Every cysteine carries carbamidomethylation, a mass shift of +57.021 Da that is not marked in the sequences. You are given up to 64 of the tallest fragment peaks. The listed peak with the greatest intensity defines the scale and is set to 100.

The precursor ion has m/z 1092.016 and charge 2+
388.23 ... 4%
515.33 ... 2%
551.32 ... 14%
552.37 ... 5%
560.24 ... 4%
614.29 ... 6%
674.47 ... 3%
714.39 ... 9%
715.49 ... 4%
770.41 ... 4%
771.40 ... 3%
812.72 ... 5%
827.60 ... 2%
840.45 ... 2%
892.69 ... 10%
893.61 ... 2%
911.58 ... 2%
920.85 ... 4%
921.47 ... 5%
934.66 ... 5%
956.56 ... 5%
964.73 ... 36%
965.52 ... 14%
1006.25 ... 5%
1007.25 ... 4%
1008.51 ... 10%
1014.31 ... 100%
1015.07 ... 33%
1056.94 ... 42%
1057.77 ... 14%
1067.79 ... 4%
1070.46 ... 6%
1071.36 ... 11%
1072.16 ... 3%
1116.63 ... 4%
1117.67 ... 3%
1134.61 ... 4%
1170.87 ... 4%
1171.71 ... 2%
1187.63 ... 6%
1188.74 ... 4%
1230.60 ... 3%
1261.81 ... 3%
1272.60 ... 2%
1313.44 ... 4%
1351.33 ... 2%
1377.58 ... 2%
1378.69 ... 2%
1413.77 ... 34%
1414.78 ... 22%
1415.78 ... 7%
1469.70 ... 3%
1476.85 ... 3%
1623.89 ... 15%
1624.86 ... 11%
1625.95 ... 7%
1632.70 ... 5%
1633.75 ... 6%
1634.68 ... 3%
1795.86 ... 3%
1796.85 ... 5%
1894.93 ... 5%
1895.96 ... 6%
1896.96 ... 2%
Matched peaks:
388.23: y3+
551.32: y4+
552.37: y4+ 13C
560.24: b5+
714.39: y5+
715.49: y5+ 13C
770.41: b7+
771.40: b7+ 13C
827.60: y6+
892.69: y14++
956.56: y7+
964.73: y16++
1014.31: y17++
1116.63: y8+
1117.67: y8+ 13C
1187.63: y9+
1188.74: y9+ 13C
1413.77: y11+
1414.78: y11+ 13C
1469.70: b13+
1623.89: y13+
1624.86: y13+ 13C
1632.70: b14+
1633.75: b14+ 13C
1795.86: b15+
1894.93: b16+
1895.96: b16+ 13C
Possible sequences:
#1 (carb)-IVSGCPLPEACELYYVNR - 85%
#2 other - 15%
Matched intensity: 57% | Cleavages seen: 13 of 17 | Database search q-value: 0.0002

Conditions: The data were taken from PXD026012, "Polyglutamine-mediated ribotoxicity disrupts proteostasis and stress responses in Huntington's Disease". Organisms in this study: Homo sapiens and Mus musculus. Recorded for this sample: method: CID, ion trap MS/MS peak list (MaxQuant). Proteins were subjected to digestion with trypsin. Fragment masses are of low resolution, good to about 0.5 m/z.